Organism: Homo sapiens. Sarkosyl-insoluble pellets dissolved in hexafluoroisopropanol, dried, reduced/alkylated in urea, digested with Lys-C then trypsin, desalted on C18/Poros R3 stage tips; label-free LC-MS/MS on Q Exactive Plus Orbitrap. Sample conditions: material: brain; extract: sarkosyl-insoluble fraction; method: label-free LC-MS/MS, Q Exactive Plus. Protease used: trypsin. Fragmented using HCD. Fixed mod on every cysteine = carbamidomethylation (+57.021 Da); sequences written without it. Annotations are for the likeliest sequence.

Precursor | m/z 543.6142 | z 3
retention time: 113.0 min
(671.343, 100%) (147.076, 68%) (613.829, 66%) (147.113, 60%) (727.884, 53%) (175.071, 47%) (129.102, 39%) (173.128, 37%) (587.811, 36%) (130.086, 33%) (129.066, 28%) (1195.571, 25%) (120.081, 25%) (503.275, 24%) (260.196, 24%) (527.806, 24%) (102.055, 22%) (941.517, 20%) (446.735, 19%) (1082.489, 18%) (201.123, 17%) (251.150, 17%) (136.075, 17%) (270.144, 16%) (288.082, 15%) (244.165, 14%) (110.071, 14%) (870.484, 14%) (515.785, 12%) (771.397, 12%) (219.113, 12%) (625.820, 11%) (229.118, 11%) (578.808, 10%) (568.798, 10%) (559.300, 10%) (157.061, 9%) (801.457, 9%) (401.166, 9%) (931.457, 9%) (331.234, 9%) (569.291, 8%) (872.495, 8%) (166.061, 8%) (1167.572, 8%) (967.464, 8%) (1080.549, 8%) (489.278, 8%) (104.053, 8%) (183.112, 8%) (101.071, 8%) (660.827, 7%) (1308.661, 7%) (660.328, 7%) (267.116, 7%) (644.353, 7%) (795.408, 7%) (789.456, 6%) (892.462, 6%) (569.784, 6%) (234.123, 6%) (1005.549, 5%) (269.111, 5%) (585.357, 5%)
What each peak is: 101.071 -> internal-AG-CO, 129.066 -> internal-AG, 129.102 -> y1-H2O, 130.086 -> y1-NH3, 136.075 -> immonium Y, 147.076 -> a2, 147.113 -> y1, 157.061 -> b2-H2O, 173.128 -> internal-SL-CO, 175.071 -> b2, 183.112 -> internal-SL-H2O, 201.123 -> internal-SL, 229.118 -> internal-LD, 260.196 -> y2, 270.144 -> b3-H2O, 288.082 -> internal-DGD, 331.234 -> y3, 401.166 -> internal-LDGD, 527.806 -> y9++, 613.829 -> y11++, 671.343 -> y12++, 727.884 -> y13++, 771.397 -> y14++, 870.484 -> y7, 941.517 -> y8
Putative peptide: SSLDGDLAGRYYALK 99%
PTMs: none
Precursor mass error: +0.1 ppm
Share of listed intensity explained: 63%
Cleavages seen: 10 of 14
Protein: Creatine kinase B-type (CKB, P12277)
Protein's organism: Homo sapiens